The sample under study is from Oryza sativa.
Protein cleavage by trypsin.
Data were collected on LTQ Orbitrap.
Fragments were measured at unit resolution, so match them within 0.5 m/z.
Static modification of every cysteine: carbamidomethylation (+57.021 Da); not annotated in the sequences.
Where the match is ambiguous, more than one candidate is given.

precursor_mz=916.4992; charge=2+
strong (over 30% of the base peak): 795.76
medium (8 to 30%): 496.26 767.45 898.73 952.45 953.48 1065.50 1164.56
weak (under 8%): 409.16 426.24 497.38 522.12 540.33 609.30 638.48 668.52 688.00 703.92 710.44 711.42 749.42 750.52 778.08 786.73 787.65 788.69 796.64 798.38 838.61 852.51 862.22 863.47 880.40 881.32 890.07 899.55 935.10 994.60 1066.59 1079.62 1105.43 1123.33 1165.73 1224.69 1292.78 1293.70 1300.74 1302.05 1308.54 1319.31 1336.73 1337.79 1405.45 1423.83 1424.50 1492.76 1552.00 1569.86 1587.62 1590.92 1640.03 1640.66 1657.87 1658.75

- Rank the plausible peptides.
  EIPSLQVINQTLSYAR
Reliability: very high

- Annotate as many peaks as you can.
  496.26  y4
609.30  y5 +L
710.44  y6 +T
838.61  y7 +Q
952.45  y8 +N
1065.50  y9 +I
1164.56  y10 +V
1292.78  y11 +Q
795.76  y14(2+) +PSL
540.33  b5
767.45  b7 +QV
880.40  b8 +I
994.60  b9 +N
1336.73  b12 +QTL
1423.83  b13 +S
1657.87  b15 +YA
749.42  b7-18
497.38  y4 isotope
711.42  y6 isotope
953.48  y8 isotope
1066.59  y9 isotope
1165.73  y10 isotope
1293.70  y11 isotope
1337.79  b12 isotope
1658.75  b15 isotope

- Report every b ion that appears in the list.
  b5, b7, b8, b9, b12, b13 and b15.

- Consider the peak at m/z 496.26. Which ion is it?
  The peak at m/z 496.26 comes from y4, that is, the last 4 residues (SYAR), charge 1+.